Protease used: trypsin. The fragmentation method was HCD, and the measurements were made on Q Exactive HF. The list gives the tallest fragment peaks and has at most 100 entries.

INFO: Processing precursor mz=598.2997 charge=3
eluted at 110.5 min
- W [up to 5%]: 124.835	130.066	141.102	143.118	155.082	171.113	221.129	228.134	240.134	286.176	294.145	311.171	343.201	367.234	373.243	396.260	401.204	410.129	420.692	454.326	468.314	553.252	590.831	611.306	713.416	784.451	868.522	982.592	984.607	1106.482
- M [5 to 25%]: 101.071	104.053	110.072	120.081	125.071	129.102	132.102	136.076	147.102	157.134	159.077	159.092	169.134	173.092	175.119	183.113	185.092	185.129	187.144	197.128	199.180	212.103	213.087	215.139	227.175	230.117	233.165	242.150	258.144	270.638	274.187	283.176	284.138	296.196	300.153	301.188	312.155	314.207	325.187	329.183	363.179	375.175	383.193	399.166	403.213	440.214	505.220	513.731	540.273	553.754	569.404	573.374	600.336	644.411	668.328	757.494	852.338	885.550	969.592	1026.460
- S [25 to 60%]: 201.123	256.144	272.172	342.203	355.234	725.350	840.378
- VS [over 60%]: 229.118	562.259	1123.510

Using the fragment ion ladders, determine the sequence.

Given a precursor m/z of 598.2997 and a charge of 3+, the neutral mass equals 1791.877 Da.

y series, read from the C-terminus, starting from water plus a proton (19.018):
y1 175.119: +156.101 = R
y2 272.172: +97.053 = P
y3 403.213: +131.041 = M
y4 540.273: +137.060 = H
y5 611.306: +71.033 = A
y6 668.328: +57.022 = G
y7 725.350: +57.022 = G
y8 840.378: +115.028 = D
y9 1026.460: +186.082 = W
y10 1123.510: +97.050 = P
The last y ion falls 669.37 short of MH+, which corresponds to unidentified residues

Take a proton (1.007) as the start and read the b series from the N-terminus:
b2 229.118: +228.111 = possibly D + L/I, or E + V, or M + P (order not shown)
b3 342.203: +113.085 = L/I

Given the precursor mass, the b ion at 342.203 and the y ion at 1123.510 break bonds that are 328.18 apart: unidentified residues

The steps fix [228.111 Da]L[328.18 Da]PWDGGAHMPR, where a mass stands for residues that they leave open. Each L may be isoleucine.

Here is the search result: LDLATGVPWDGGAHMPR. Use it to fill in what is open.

Gap 228.111 -> LD (228.111)
Gap 328.18 -> ATGV (328.175)
Total: 1791.873 Da calculated, 1791.877 Da from the precursor.

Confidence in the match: very strong, 99%
Fragment ions: 104.053 = immonium M, 110.072 = immonium H, 155.082 = AT-H2O internal, 157.134 = LA-CO internal, 159.077 = TG internal, 159.092 = immonium W, 169.134 = VP-CO internal, 173.092 = AT internal, 175.119 = y1+, 185.129 = LA internal, 197.128 = VP internal, 201.123 = a2+, 229.118 = b2+, 240.134 = TGV-H2O internal, 256.144 = PW-CO internal, 258.144 = TGV internal, 270.638 = y4++, 272.172 = y2+, 284.138 = PW internal, 286.176 = LAT internal, 300.153 = DLA internal, 314.207 = a3+, 329.183 = ATGV internal, 342.203 = b3+, 363.179 = y7++, 399.166 = PWD internal, 401.204 = DLAT internal, 403.213 = y3+, 420.692 = y8++, 505.220 = y9-NH3++, 513.731 = y9++, 540.273 = y4+, 553.252 = y10-H2O++, 553.754 = y10-H2O++ 13C, 562.259 = y10++, 611.306 = y5+, 668.328 = y6+, 725.350 = y7+, 840.378 = y8+, 1026.460 = y9+, 1106.482 = y10-NH3+, 1123.510 = y10+